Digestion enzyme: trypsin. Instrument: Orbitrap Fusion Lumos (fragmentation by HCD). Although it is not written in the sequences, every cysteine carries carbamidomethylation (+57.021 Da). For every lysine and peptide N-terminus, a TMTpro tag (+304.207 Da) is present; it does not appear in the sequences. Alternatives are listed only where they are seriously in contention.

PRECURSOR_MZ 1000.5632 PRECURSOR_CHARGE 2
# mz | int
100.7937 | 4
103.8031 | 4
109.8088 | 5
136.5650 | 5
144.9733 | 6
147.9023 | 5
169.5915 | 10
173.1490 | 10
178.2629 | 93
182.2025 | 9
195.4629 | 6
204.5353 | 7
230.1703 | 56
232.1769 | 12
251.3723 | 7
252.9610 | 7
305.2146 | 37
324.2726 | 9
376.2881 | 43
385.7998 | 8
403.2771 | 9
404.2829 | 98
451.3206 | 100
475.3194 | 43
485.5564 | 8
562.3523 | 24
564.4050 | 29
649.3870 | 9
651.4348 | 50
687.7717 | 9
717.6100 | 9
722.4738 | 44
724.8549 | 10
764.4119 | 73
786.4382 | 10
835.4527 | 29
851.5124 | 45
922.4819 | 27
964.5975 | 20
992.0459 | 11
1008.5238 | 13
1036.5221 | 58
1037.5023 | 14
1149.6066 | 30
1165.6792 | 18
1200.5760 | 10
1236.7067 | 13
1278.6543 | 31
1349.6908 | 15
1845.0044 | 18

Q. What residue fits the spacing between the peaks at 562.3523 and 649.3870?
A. Delta = 87.0347; match: serine (S) (residue mass 87.0320).

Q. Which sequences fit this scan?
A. VASSDASNIEASIK [99%]

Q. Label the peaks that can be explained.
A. 305.2146 = whole tag; 376.2881 = a(1); 404.2829 = b(1); 451.3206 = y(1); 475.3194 = b(2); 562.3523 = b(3); 564.4050 = y(2); 649.3870 = b(4); 651.4348 = y(3); 722.4738 = y(4); 764.4119 = b(5); 835.4527 = b(6); 851.5124 = y(5); 922.4819 = b(7); 964.5975 = y(6); 992.0459 = prec-17^2+; 1008.5238 = a(8); 1036.5221 = b(8); 1149.6066 = b(9); 1165.6792 = y(8); 1236.7067 = y(9); 1278.6543 = b(10); 1349.6908 = b(11)

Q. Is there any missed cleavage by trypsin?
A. No missed sites.

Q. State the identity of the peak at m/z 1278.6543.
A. Identity of m/z 1278.6543: b(10) - the first 10 residues (VASSDASNIE), charge 1+.

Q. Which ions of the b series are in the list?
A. b1, b2, b3, b4, b5, b6, b7, b8, b9, b10 and b11.

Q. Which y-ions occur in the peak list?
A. y1, y2, y3, y4, y5, y6, y8 and y9.